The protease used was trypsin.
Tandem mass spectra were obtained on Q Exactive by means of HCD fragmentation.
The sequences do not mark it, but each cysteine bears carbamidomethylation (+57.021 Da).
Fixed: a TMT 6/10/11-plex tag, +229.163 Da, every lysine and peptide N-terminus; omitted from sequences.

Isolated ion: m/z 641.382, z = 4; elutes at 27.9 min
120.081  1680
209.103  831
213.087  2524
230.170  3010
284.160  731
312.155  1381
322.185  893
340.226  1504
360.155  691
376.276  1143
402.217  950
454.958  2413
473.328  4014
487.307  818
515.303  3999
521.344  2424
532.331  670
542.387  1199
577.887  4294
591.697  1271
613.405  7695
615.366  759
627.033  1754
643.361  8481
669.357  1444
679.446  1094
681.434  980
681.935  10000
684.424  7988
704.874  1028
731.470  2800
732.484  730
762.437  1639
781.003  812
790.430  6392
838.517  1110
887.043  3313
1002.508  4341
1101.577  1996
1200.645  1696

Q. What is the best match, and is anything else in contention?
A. {"DGIQFPDVVHALKPNPK": "99%"}

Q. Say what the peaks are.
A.
376.276 → y1
473.328 → y2
684.424 → y4
521.344 → y5 2+
577.887 → y6 2+
613.405 → y7 2+
681.935 → y8 2+
454.958 → y8 3+
731.470 → y9 2+
781.003 → y10 2+
838.517 → y11 2+
887.043 → y12 2+
591.697 → y12 3+
402.217 → b2
515.303 → b3
643.361 → b4
790.430 → b5
1002.508 → b7
1101.577 → b8
1200.645 → b9
669.357 → b10 2+
704.874 → b11 2+
627.033 → b13 3+
487.307 → a3
615.366 → a4
762.437 → a5
209.103 → int HA
213.087 → int PD
312.155 → int PDV
322.185 → int HAL
360.155 → int FPD
542.387 → int ALK
679.446 → int HALK
120.081 → F immonium
230.170 → whole tag

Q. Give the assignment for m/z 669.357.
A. The peak at m/z 669.357 is b10 2+: the first 10 residues (DGIQFPDVVH), charge 2+.

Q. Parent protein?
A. Catalase-3 (CAT3, Q42547), residues 147 to 163 (shared; other genes: 3).

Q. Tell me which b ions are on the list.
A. b2, b3, b4, b5, b7, b8, b9, b10, b11 and b13.

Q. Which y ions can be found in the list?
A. y1, y2, y4, y5, y6, y7, y8, y9, y10, y11 and y12.